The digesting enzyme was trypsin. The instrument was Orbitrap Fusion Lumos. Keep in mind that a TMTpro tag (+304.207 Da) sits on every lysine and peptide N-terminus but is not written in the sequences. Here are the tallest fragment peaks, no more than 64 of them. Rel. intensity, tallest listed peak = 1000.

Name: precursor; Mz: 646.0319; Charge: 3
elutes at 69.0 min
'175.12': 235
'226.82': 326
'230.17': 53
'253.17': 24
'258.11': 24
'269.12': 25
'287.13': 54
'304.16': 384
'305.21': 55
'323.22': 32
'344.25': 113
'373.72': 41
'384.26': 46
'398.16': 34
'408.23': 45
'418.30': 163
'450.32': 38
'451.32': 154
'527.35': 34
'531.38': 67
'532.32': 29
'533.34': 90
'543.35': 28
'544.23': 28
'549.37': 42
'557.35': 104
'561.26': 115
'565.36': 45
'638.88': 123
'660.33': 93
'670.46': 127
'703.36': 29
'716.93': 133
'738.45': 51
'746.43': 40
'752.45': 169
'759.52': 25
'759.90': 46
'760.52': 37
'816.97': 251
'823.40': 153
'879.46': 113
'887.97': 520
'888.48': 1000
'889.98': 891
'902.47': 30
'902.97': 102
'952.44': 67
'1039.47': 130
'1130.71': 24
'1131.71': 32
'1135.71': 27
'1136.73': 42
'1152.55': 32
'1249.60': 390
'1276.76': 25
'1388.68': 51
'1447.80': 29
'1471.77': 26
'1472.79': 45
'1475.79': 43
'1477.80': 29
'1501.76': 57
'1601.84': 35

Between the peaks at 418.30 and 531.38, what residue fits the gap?
The residue matching the gap of 113.08 is leucine or isoleucine (L/I), residue mass 113.08.

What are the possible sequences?
IIRPLSEYVGAEQ[+0.9840]R (near certain)

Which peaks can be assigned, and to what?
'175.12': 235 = y1+
'226.82': 326 = unknown
'230.17': 53 = unknown
'253.17': 24 = unknown
'258.11': 24 = int(GAE)
'269.12': 25 = unknown
'287.13': 54 = y2-NH3+
'304.16': 384 = y2+
'305.21': 55 = whole tag
'323.22': 32 = unknown
'344.25': 113 = b3++
'373.72': 41 = unknown
'384.26': 46 = b4-NH3++
'398.16': 34 = unknown
'408.23': 45 = unknown
'418.30': 163 = b1+
'450.32': 38 = unknown
'451.32': 154 = unknown
'527.35': 34 = unknown
'531.38': 67 = b2+
'532.32': 29 = unknown
'533.34': 90 = unknown
'543.35': 28 = unknown
'544.23': 28 = y5-NH3+
'549.37': 42 = unknown
'557.35': 104 = b7++
'561.26': 115 = y5+
'565.36': 45 = unknown
'638.88': 123 = b8++
'660.33': 93 = y6+
'670.46': 127 = b3-NH3+
'703.36': 29 = y12++
'716.93': 133 = b10++
'738.45': 51 = unknown
'746.43': 40 = unknown
'752.45': 169 = b11++
'759.52': 25 = unknown
'759.90': 46 = y13++
'760.52': 37 = unknown
'816.97': 251 = b12++
'823.40': 153 = y7+
'879.46': 113 = unknown
'887.97': 520 = unknown
'888.48': 1000 = unknown
'889.98': 891 = unknown
'902.47': 30 = unknown
'902.97': 102 = unknown
'952.44': 67 = y8+
'1039.47': 130 = y9+
'1130.71': 24 = unknown
'1131.71': 32 = unknown
'1135.71': 27 = unknown
'1136.73': 42 = unknown
'1152.55': 32 = y10+
'1249.60': 390 = y11+
'1276.76': 25 = b8+
'1388.68': 51 = y12-NH3+
'1447.80': 29 = unknown
'1471.77': 26 = unknown
'1472.79': 45 = unknown
'1475.79': 43 = unknown
'1477.80': 29 = unknown
'1501.76': 57 = y13-NH3+
'1601.84': 35 = unknown

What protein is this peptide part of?
Citrate synthase (cit, Q6MK98), residues 366 to 379.